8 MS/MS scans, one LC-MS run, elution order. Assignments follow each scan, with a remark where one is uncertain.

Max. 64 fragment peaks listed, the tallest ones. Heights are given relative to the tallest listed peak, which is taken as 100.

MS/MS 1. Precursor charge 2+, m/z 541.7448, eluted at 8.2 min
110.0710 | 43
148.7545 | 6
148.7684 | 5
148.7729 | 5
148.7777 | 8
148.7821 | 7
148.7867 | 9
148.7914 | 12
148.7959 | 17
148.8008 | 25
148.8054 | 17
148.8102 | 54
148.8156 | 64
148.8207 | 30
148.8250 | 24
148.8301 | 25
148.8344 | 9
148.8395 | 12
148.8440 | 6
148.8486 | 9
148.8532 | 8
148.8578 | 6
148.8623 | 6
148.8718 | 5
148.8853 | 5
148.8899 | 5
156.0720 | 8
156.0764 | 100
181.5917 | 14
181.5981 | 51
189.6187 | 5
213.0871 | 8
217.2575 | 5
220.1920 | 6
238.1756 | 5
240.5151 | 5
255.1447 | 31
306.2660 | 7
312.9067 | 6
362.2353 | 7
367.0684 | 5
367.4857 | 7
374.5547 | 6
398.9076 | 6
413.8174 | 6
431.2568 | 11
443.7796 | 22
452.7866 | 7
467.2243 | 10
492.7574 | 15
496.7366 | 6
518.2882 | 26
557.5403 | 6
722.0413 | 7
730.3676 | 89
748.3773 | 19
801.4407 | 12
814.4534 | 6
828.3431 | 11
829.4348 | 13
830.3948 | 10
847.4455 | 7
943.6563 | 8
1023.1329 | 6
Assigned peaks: 156.08 y1 +H | 255.14 y2 +V | 467.22 y4 +PD | 362.24 b1 +[TMTpro]-G | 828.34 b5 | 431.26 b2-H3PO4 | 518.29 b3-H3PO4 | 730.37 b5-H3PO4 | 829.43 b6-H3PO4 | 492.76 prec-H3PO4^2 | 110.07 immonium H
Ranked matches:
  [TMTpro]-GS[Phospho]SPDVH (65%)
  [TMTpro]-GSS[Phospho]PDVH (35%)
The fragments leave the site open.
From protein: Caveolae-associated protein 1 (Cavin1, O54724); Observed mass: 1081.475 Da

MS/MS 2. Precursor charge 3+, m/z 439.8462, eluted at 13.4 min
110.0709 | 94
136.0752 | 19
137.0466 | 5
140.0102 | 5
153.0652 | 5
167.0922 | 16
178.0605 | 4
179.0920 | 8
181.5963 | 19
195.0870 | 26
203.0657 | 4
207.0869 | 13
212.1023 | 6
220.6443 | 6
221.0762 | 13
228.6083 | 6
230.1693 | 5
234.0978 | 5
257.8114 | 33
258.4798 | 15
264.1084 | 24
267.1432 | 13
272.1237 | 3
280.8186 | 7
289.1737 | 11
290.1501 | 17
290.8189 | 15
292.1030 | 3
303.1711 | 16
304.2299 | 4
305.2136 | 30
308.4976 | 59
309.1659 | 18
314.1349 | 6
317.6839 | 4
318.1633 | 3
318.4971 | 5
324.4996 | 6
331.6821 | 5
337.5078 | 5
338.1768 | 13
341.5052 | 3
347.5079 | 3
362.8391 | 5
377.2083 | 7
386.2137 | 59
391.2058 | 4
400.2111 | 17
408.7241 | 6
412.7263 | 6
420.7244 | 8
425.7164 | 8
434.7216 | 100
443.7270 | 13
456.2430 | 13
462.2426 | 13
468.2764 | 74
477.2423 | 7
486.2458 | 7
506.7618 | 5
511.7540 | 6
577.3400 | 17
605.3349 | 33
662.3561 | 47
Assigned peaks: 221.08 y2 +SD | 468.28 b1 +[TMTpro]-Y | 605.33 b2 +H | 303.17 b2^2 | 662.36 b3 +G | 331.68 b3^2 | 400.21 b4^2 +H | 203.07 y2-H2O | 391.21 b4-H2O^2 | 434.72 b5-H3PO4^2 | 577.34 a2 | 167.09 int(HG-CO) | 195.09 int(HG) | 110.07 immonium H | 136.08 immonium Y | 305.21 tag ion
Ranked matches:
  [TMTpro]-YHGHS[Phospho]MSD (85%)
  [TMTpro]-YHGHSMS[Phospho]D (10%)
The fragments leave the site open.
Matched intensity: 50%; Bonds covered: 5 of 7; Observed mass: 1316.517 Da; Specificity: one end was not made by the enzyme

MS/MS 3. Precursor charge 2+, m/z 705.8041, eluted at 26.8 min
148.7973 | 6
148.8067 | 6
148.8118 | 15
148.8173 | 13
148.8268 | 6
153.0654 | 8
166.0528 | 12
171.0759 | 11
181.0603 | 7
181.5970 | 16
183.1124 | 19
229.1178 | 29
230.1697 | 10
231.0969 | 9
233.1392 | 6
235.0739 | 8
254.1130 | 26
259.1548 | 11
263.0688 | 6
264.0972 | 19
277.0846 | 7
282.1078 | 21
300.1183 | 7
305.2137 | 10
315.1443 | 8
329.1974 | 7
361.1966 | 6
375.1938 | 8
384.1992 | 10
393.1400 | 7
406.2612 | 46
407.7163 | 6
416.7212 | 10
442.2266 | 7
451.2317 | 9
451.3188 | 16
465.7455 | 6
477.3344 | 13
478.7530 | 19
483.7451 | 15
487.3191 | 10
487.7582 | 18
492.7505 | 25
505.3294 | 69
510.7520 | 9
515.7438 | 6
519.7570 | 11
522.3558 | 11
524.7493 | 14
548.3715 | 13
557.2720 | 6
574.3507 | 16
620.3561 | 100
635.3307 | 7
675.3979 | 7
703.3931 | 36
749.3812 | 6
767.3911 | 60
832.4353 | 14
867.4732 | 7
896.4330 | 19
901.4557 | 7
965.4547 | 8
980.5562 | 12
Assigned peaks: 406.26 b1 +[TMTpro]-T | 505.33 b2 +V | 620.36 b3 +D | 767.39 b4 +M[Oxidation] | 896.43 b5 +E | 229.12 y2-H2O | 487.32 b2-H2O | 703.39 b4-CH4SO | 749.38 b4-H2O | 832.44 b5-CH4SO | 965.45 b6-H3PO4 | 477.33 a2 | 305.21 tag ion
Ranked matches:
  [TMTpro]-TVDM[Oxidation]ES[Phospho]TEV (70%)
  [TMTpro]-TVDM[Oxidation]EST[Phospho]EV (30%)
The fragments leave the site open.
From protein: Alpha-S2-casein (CSN1S2, P02663); Observed mass: 1409.594 Da

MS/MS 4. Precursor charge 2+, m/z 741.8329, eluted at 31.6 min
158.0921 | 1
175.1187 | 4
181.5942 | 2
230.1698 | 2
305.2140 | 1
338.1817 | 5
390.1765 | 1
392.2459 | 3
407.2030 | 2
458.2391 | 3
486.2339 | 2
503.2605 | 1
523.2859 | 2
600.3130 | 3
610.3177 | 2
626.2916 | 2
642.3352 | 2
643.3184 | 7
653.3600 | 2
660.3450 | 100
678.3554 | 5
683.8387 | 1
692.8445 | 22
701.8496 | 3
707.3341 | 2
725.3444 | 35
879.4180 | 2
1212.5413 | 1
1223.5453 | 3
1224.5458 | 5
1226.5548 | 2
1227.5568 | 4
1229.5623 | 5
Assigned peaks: 175.12 y1 +R | 338.18 y2 +Y | 392.25 b1 +[TMTpro]-S | 523.29 b2 +M | 610.32 b3 +S | 725.34 b4 +D | 879.42 b6 +PG | 158.09 y1-NH3 | 407.20 y3-H3PO4 | 660.35 y6-H3PO4 | 707.33 b4-H2O | 692.84 prec-H3PO4^2 | 305.21 tag ion
Ranked matches:
  [TMTpro]-SMSDPGVS[Phospho]YR (99%)
Matched intensity: 76%; Bonds covered: 7 of 9; From protein: Pyruvate dehydrogenase E1 component subunit alpha, somatic form, mitochondrial (Pdha1, P35486); Observed mass: 1481.651 Da; Specificity: one end was not made by the enzyme

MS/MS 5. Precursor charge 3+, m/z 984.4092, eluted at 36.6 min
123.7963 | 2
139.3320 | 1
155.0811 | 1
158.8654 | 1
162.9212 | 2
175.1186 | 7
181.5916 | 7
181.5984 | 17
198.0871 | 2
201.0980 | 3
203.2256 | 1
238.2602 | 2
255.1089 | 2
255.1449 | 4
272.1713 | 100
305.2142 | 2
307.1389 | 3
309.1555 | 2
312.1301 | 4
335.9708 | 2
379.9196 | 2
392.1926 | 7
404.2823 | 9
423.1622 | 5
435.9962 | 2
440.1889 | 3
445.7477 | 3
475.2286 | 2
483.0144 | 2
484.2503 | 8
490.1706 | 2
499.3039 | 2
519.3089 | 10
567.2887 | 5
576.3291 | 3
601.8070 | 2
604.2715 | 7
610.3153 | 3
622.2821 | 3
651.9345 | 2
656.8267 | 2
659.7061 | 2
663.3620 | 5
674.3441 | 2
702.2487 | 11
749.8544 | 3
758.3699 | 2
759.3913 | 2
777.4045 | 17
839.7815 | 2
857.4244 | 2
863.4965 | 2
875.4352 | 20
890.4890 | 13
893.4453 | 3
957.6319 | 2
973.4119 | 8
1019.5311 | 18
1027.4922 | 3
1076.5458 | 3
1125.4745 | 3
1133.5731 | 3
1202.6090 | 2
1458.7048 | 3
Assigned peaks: 175.12 y1 +R | 272.17 y2 +P | 484.25 y4 +PD | 973.41 y8 | 404.28 b1 +[TMTpro]-V | 519.31 b2 +D | 576.33 b3 +G | 663.36 b4 +S | 777.40 b5 +N | 890.49 b6 +L | 1019.53 b7 +E | 1076.55 b8 +G | 1133.57 b9 +G | 255.14 y2-NH3 | 567.29 y5-H3PO4 | 875.44 y8-H3PO4 | 759.39 b5-H2O | 1458.70 b12-H3PO4 | 155.08 int(GP) | 309.16 int(PPN) | 490.17 int(T[Phospho]PPN) | 702.25 int(PPNT[Phospho]PD) | 305.21 tag ion
Ranked matches:
  [TMTpro]-VDGSNLEGGS[Phospho]QQGPST[Phospho]PPNT[Phospho]PDPR (80%)
  [TMTpro]-VDGSNLEGGS[Phospho]QQGPS[Phospho]TPPNT[Phospho]PDPR (15%)
The fragments leave the site open.
From protein: Myozenin-2 (Myoz2, Q9JJW5); Observed mass: 2950.206 Da

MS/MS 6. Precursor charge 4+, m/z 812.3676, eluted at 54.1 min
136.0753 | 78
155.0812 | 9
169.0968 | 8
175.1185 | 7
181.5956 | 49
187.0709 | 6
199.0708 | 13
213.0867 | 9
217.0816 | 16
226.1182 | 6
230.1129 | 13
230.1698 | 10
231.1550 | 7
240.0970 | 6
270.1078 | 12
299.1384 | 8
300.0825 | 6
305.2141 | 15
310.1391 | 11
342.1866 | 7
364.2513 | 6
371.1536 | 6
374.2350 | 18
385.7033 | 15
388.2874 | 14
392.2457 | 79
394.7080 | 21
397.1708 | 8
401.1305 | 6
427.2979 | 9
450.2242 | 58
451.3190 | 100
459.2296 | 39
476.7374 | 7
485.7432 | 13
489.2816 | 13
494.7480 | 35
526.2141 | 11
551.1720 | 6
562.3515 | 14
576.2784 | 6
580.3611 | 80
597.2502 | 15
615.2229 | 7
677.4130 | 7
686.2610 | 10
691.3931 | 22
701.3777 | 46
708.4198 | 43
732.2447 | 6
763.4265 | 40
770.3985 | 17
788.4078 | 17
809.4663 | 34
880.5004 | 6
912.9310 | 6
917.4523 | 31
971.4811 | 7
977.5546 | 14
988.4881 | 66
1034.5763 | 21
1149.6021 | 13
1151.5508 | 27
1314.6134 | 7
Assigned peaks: 451.32 y1 +K[TMTpro] | 580.36 y2 +E | 708.42 y3 +Q | 809.47 y4 +T | 880.50 y5 +A | 977.55 y6 +P | 489.28 y6^2 | 1034.58 y7 +G | 1149.60 y8 +D | 392.25 b1 +[TMTpro]-S | 701.38 b4 +PPD | 788.41 b5 +S | 917.45 b6 +E | 988.49 b7 +A | 1151.55 b8 +Y | 1314.61 b9 +Y | 562.35 y2-H2O | 691.39 y3-NH3 | 770.40 b5-H2O | 364.25 a1 | 155.08 int(GP) | 169.10 int(PA) | 187.07 int(GE) | 199.07 int(SE-H2O) | 213.09 int(PD) | 217.08 int(SE) | 226.12 int(GPA) | 230.11 int(TQ) | 270.11 int(DGP) | 310.14 int(PPD) | 397.17 int(PPDS) | 526.21 int(PPDSE) | 597.25 int(PPDSEA) | 136.08 immonium Y | 305.21 tag ion
Ranked matches:
  [TMTpro]-SPPDSEAYYGETDS[Phospho]DVDGPATQEK[TMTpro] (60%)
  [TMTpro]-SPPDSEAYYGET[Phospho]DSDVDGPATQEK[TMTpro] (35%)
The fragments leave the site open.
From protein: Synaptopodin 2-like protein (Synpo2l, Q8BWB1); Observed mass: 3245.441 Da

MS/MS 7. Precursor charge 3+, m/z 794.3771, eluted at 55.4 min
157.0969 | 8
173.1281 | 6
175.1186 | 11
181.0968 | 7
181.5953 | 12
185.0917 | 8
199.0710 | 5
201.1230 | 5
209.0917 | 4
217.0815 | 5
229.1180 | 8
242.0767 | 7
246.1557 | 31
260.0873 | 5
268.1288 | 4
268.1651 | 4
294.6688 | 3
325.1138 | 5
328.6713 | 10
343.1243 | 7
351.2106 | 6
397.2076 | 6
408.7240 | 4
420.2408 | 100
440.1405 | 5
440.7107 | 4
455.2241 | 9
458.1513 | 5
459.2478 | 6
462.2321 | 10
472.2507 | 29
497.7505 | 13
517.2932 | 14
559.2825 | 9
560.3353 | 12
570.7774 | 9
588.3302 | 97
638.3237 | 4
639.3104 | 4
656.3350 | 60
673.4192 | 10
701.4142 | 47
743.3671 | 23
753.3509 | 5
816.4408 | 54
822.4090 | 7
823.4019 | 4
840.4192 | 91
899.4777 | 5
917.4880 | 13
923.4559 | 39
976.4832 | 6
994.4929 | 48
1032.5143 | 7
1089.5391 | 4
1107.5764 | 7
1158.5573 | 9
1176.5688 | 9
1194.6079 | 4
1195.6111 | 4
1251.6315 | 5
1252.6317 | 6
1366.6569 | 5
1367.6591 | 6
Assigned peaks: 175.12 y1 +R | 246.16 y2 +A | 472.25 y4 +PE | 559.28 y5 +S | 656.34 y6 +P | 328.67 y6^2 | 743.37 y7 +S | 840.42 y8 +P | 420.24 b1 +[TMTpro]-D | 517.29 b2 +P | 588.33 b3 +A | 701.41 b4 +L | 816.44 b5 +D | 917.49 b6 +T | 1032.51 b7 +N[Deamidated] | 1089.54 b8 +G | 455.22 y4-NH3 | 638.32 y6-H2O | 639.31 y6-NH3 | 822.41 y8-H2O | 923.46 y9-H2O | 462.23 y9-H2O^2 | 994.49 y10-H2O | 497.75 y10-H2O^2 | 1107.58 y11-H2O | 1194.61 y12-H3PO4 | 1251.63 y13-H3PO4 | 1366.66 y14-H3PO4 | 899.48 b6-H2O | 1158.56 b9-H3PO4 | 560.34 a3 | 673.42 a4 | 157.10 int(PS-CO) | 185.09 int(PS) | 199.07 int(DT-H2O) | 201.12 int(LD-CO) | 217.08 int(DT) | 229.12 int(LD) | 397.21 int(PALD) | 1195.61 y12-H3PO4+i | 1252.63 y13-H3PO4+i | 1367.66 y14-H3PO4+i
Ranked matches:
  [TMTpro]-DPALDTN[Deamidated]GS[Phospho]LATPSPSPEAR (65%)
  [TMTpro]-DPALDTNGSLAT[Phospho]PSPSPEAR isolated at M+1 (25%)
From protein: LIM domain-binding protein 3 (Ldb3, Q9JKS4); Observed mass: 2380.109 Da

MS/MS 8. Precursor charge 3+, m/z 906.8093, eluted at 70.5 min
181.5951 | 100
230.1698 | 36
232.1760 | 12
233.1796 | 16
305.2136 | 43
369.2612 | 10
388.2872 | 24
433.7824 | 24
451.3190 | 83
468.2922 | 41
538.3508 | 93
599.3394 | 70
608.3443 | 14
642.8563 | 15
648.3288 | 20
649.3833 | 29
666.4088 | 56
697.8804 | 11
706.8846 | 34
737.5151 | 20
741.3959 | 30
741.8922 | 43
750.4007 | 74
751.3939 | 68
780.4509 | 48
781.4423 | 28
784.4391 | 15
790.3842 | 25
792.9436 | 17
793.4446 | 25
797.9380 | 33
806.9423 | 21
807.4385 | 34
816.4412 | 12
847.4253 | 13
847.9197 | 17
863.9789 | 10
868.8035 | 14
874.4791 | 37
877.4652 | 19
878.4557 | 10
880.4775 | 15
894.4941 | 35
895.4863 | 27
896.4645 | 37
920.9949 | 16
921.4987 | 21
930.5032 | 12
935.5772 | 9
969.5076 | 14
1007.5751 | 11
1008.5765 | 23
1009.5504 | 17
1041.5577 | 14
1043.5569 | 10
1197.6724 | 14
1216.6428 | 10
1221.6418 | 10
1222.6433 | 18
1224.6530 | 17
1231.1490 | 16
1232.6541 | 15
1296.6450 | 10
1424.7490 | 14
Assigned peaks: 451.32 y1 +K[TMTpro] | 538.35 y2 +S | 666.41 y3 +Q | 780.45 y4 +N | 894.49 y5 +N | 1007.58 y6 +I | 737.52 b1 +[TMTpro]-K[TMTpro] | 369.26 b1^2 | 433.78 b2^2 +E | 648.33 b5^2 +S[Phospho]FD | 649.38 y3-NH3 | 877.47 y5-NH3 | 935.58 b3-H3PO4 | 468.29 b3-H3PO4^2 | 1197.67 b5-H3PO4 | 599.34 b5-H3PO4^2 | 642.86 b6-H3PO4^2 | 706.88 b7-H3PO4^2 | 750.40 b8-H3PO4^2 | 790.38 b8-H2O^2 | 806.94 b9-H3PO4^2 | 847.43 b9-NH3^2 | 1041.56 b13-H3PO4^2 | 305.21 tag ion | 807.44 b9-H3PO4^2+i | 847.92 b9-NH3^2+i | 1008.58 y6+i
Ranked matches:
  [TMTpro]-K[TMTpro]ES[Phospho]FDSQSLINNQSK[TMTpro] isolated at M+1 (90%)
Matched intensity: 52%; Bonds covered: 9 of 14; From protein: Sorbin and SH3 domain containing 2 (Sorbs2, D3Z0N2); Observed mass: 2717.406 Da (M+1 peak)

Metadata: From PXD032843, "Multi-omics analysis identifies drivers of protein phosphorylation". The sample is from Mus musculus. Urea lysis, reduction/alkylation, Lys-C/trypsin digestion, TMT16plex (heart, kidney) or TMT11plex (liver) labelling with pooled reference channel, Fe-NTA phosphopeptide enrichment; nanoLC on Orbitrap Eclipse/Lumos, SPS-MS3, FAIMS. Sample conditions: strain: Collaborative Cross strains (mixed in multiplex); material: heart; treatment: fasted 6 hours; extract: Fe-NTA phosphopeptide enrichment; multiplexed samples: male and female mice of 58 Collaborative Cross strains plus pooled reference. Digestion enzyme: trypsin. Ion dissociation was performed by HCD.